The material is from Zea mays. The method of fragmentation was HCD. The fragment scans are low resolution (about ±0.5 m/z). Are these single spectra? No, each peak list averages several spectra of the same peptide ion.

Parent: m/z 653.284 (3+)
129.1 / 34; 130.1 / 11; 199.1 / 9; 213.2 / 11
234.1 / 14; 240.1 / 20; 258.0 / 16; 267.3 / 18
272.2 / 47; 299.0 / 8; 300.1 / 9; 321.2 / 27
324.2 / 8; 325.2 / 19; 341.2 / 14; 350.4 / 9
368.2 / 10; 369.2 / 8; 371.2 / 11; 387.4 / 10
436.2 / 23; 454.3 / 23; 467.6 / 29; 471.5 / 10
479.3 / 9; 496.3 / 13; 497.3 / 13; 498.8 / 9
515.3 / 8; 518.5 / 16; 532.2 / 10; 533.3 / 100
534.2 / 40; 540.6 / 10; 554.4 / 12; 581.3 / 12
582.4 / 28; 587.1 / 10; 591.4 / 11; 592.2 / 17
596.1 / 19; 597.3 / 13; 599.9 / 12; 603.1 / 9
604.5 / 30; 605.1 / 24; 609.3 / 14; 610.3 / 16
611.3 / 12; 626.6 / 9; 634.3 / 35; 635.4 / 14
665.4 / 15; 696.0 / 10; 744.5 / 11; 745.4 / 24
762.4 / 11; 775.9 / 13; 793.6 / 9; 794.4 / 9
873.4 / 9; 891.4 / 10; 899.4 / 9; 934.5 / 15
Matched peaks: 234.1 y2 +SK | 321.2 y3 +S | 436.2 y4 +N[+0.9840] | 533.3 y5 +P | 267.3 y5++ | 634.3 y6 +T | 762.4 y7 +Q | 891.4 y8 +E | 532.2 y10++ +GD | 515.3 y5-H2O | 368.2 b3-NH3 | 496.3 b4-H2O | 497.3 b4-NH3 | 609.3 b5-H2O | 610.3 b5-NH3 | 129.1 y1-H2O or b2++ | 635.4 y6 iso1
Proposed peptide: QKQELT[+79.9663]SGDEQTPN[+0.9840]SSK
Probability: 60%
Next best: QKQELTS[+79.9663]GDEQTPN[+0.9840]SSK (35%)
The site of the modification is ambiguous.